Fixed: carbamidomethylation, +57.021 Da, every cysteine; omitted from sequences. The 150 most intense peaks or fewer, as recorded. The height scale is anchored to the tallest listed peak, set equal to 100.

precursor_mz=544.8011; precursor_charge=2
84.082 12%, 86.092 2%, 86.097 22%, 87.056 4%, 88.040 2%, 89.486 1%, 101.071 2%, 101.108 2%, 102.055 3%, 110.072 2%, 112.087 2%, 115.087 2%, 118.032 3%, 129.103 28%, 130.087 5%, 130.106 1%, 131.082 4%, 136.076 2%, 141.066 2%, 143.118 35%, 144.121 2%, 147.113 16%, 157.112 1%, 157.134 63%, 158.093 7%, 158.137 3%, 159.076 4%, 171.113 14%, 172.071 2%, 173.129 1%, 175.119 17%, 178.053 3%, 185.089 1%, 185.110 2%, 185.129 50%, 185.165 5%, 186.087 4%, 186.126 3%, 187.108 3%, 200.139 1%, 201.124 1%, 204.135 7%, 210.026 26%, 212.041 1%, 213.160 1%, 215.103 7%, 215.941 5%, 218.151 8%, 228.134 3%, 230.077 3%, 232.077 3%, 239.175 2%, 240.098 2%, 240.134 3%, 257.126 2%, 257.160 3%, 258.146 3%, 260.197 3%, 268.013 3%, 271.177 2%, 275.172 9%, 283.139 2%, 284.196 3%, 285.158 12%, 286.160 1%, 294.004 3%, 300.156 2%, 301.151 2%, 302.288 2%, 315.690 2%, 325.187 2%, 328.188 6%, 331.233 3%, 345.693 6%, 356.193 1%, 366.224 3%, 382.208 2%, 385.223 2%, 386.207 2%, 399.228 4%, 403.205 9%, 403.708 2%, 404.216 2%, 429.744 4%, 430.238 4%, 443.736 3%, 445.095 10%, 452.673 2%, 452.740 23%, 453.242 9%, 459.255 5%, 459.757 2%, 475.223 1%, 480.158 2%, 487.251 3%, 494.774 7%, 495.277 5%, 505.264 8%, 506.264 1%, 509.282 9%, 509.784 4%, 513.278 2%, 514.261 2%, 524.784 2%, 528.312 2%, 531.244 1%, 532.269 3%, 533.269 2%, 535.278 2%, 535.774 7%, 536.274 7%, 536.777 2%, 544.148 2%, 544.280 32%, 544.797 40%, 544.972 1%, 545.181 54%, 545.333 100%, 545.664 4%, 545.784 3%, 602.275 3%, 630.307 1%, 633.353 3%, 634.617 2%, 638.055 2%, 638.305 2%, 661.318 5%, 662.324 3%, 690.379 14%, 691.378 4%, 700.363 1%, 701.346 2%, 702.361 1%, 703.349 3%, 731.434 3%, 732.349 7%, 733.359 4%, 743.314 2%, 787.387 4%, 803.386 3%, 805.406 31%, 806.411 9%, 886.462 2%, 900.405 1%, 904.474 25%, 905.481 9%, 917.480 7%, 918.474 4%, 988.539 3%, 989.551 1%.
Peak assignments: 147.113 -> y1+ | 204.135 -> y2+ | 275.172 -> y3+ | 404.216 -> y4+ | 505.264 -> y5+ | 633.353 -> y6+ | 690.379 -> y7+ | 345.693 -> y7++ | 805.406 -> y8+ | 403.205 -> y8++ | 904.474 -> y9+ | 452.740 -> y9++ | 509.282 -> y10++ | 185.129 -> b2+ | 284.196 -> b3+ | 399.228 -> b4+ | 129.103 -> y1-H2O+ | 130.087 -> y1-NH3+ | 186.126 -> y2-H2O+ | 187.108 -> y2-NH3+ | 257.160 -> y3-H2O+ | 258.146 -> y3-NH3+ | 386.207 -> y4-H2O+ | 487.251 -> y5-H2O+ | 787.387 -> y8-H2O+ | 886.462 -> y9-H2O+ | 443.736 -> y9-H2O++ | 157.134 -> a2+ | 185.165 -> internal LV-CO | 213.160 -> internal LV | 215.103 -> internal VD | 301.151 -> internal DGK | 328.188 -> internal LVD | 84.082 -> imm. K-NH3 | 86.097 -> imm. L/I | 88.040 -> imm. D | 101.108 -> imm. K | 102.055 -> imm. E | 130.106 -> y1-H2O+ isotope | 158.137 -> a2+ isotope | 403.708 -> y8++ isotope | 453.242 -> y9++ isotope | 506.264 -> y5+ isotope | 509.784 -> y10++ isotope | 691.378 -> y7+ isotope | 806.411 -> y8+ isotope | 905.481 -> y9+ isotope
Peptide candidates:
1. ALVDGKTEAGK (0.99)
Monoisotopic mass: 1087.5873 Da
Error: +0.3 ppm
Intensity explained: 43%
Bond coverage: 10 of 10
Protein's organism: Ectocarpus siliculosus
Residues the ladder does not order: none
Likely also present: GINAAEEQQK/2 at m/z 544.27, with 171.113 -> b2+ | 285.158 -> b3+ | 356.193 -> b4+ | 661.318 -> y5+ | 732.349 -> y6+ | 803.386 -> y7+

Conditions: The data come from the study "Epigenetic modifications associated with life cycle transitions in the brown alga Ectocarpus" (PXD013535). Sample organism: Ectocarpus siliculosus. Digest: trypsin. Spectra were acquired by HCD fragmentation; the instrument was Q Exactive HF-X.